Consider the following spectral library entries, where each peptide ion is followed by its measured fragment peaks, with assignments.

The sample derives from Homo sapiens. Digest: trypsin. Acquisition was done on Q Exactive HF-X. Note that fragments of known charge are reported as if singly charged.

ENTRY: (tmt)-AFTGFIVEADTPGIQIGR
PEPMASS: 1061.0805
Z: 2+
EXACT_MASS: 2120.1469
|mass/charge|I [%]|assignment|
|---:|---:|---:|
|155.082|6|int. PG|
|175.119|19|y(1)|
|188.160|7||
|230.171|76|cleaved tag|
|232.141|8|y(2)|
|248.181|9||
|273.213|32|a(1)|
|301.208|64|b(1)|
|345.224|7|y(3)|
|396.224|17|int. PGIQ|
|420.281|17|a(2)|
|448.276|41|b(2)|
|521.329|7|a(3)|
|549.324|22|b(3)|
|606.346|29|b(4)|
|723.416|9|y(7)-17|
|725.419|24|a(5)|
|740.442|28|y(7)|
|753.414|49|b(5)|
|797.464|32||
|838.504|7|a(6)|
|841.490|100|y(8)|
|866.499|38|b(6)|
|956.518|7|y(9)|
|965.568|23|b(7)|
|1027.554|18|y(10)|
|1094.610|15|b(8)|
|1156.597|14|y(11)|
|1165.648|6|b(9)|
|1255.665|20|y(12)|
|1280.673|25|b(10)|
|1368.750|11|y(13)|
|1381.723|8|b(11)|
|1572.839|14|y(15)|
|1673.886|13|y(16)|
|1820.957|11|y(17)|
|1964.030|39||
|2077.133|7||
|2103.146|6||
|2121.158|80|prec|
Confidence: 99%

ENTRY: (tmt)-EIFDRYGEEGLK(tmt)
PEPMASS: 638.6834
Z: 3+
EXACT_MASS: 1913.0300
|mass/charge|I [%]|assignment|
|---:|---:|---:|
|101.071|8||
|102.055|7|Imm-E|
|110.071|82||
|120.081|20|Imm-F|
|136.076|26|Imm-Y|
|175.119|19||
|188.160|7||
|200.103|9||
|226.119|8||
|230.171|97|cleaved tag|
|248.181|30||
|301.244|9||
|329.240|13||
|343.254|7||
|345.225|8||
|355.161|9||
|359.213|12|b(1)|
|376.276|44|y(1)|
|444.266|15||
|444.294|10||
|463.308|16||
|472.297|10|b(2)|
|545.341|11||
|546.382|13|y(3)|
|675.426|7|y(4)|
|734.393|10|b(4)|
|833.509|8||
|857.450|8||
|866.486|10||
|873.467|8|b(5)-17|
|1107.529|18||
|1118.673|20||
|1180.653|13|y(8)|
|1212.714|13||
|1220.611|9||
|1599.791|11||
|1643.903|20||
|1739.892|10||
|1756.916|70||
|1914.039|100|prec|
Confidence: 99%